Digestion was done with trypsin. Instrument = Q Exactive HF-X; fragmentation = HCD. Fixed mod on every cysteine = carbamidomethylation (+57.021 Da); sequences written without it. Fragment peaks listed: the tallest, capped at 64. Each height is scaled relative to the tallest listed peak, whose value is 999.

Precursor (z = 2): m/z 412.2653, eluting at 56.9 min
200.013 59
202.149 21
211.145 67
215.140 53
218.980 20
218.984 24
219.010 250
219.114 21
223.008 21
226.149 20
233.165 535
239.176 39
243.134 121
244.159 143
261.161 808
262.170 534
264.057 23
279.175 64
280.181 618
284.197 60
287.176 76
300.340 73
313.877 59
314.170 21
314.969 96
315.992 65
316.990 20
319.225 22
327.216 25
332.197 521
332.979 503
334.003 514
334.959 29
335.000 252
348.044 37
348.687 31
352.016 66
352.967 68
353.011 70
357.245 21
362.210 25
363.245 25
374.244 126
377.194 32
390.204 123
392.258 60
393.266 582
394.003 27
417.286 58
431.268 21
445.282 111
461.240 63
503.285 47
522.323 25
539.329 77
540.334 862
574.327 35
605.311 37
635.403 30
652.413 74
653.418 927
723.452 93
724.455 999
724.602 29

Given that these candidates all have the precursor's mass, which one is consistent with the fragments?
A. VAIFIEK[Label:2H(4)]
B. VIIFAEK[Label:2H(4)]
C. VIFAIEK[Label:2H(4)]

A fits best.

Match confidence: 99%
Fragment matches: y2+ +EK[Label:2H(4)] 280.18; y3+ +I 393.27; y4+ +F 540.33; y5+ +I 653.42; y5++ 327.22; y6+ +A 724.46; b3+ +VAI 284.20; b4+ +F 431.27; y2-H2O+ 262.17; y4-H2O+ 522.32; y5-H2O+ 635.40; internal-IE-CO 215.14; internal-IF-CO 233.17; internal-IE 243.13; internal-IF 261.16; internal-AIF 332.20; internal-IFI 374.24; internal-FIE 390.20; internal-AIFI 445.28; internal-IFIE 503.29